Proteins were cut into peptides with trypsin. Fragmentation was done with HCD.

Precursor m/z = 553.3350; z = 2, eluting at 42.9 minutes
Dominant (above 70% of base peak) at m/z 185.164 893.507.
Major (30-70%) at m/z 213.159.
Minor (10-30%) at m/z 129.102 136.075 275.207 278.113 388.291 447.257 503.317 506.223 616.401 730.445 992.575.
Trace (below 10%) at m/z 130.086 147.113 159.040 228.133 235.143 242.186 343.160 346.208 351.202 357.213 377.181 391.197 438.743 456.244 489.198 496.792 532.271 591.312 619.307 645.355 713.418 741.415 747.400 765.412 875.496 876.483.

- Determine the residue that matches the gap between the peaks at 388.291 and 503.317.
  Observed difference: 115.026. Matching residue: aspartate (D). Residue mass: 115.027.

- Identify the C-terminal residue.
  Lysine [K].

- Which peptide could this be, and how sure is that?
  LVYNIDLKK (prob. 99%)

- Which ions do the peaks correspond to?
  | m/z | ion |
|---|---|
| 185.164 | a(2) |
| 893.507 | y(7) |
| 213.159 | b(2) |
| 730.445 | y(6) |
| 136.075 | immonium Y |
| 129.102 | y(1)-H2O |
| 992.575 | y(8) |
| 506.223 | int YNID |
| 278.113 | int YN |
| 616.401 | y(5) |
| 503.317 | y(4) |
| 447.257 | y(7)(2+) |
| 275.207 | y(2) |
| 388.291 | y(3) |
| 147.113 | y(1) |
| 343.160 | int NID |
| 496.792 | y(8)(2+) |
| 876.483 | y(7)-NH3 |
| 242.186 | int LK |
| 130.086 | y(1)-NH3 |
| 456.244 | int NIDL |
| 391.197 | int YNI |
| 438.743 | y(7)-NH3(2+) |
| 713.418 | y(6)-NH3 |
| 357.213 | y(6)-NH3(2+) |
| 377.181 | int VYN |
| 875.496 | y(7)-H2O |
| 228.133 | int NI |